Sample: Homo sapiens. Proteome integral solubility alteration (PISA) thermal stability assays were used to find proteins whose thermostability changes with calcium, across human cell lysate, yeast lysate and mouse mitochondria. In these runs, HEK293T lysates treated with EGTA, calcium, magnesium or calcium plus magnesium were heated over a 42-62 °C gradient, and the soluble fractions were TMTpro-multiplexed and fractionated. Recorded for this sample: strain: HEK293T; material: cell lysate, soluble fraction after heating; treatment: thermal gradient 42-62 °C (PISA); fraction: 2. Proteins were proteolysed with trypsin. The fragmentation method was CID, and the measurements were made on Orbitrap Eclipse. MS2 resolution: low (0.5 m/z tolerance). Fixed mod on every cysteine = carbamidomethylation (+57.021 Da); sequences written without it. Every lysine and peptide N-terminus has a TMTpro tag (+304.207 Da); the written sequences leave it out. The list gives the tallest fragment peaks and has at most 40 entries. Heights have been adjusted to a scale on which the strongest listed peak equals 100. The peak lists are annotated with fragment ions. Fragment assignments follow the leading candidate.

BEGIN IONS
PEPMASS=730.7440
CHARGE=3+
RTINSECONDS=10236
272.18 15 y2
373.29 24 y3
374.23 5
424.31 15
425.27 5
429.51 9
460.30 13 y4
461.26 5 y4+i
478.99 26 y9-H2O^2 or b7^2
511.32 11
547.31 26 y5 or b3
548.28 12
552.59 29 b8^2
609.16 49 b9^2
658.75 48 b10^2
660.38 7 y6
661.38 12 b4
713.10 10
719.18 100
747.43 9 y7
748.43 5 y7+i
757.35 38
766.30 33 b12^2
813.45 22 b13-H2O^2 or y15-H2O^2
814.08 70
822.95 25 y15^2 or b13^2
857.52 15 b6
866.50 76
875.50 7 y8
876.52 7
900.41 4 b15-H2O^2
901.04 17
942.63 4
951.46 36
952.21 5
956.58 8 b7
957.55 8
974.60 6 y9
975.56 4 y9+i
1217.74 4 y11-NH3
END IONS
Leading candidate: NAGNPVVFIVQSLSSTPR 99%
Modifications: only the fixed ones; Monoisotopic mass: 2189.2129 Da; Cleavages seen: 11 of 17; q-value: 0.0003; From protein: InaD-like protein (PATJ, Q8NI35); Residues: 1147-1164; Observed mass: 2189.210 Da; Order taken from the database: N1-N4, P5-V6, L13-S14, P17-R18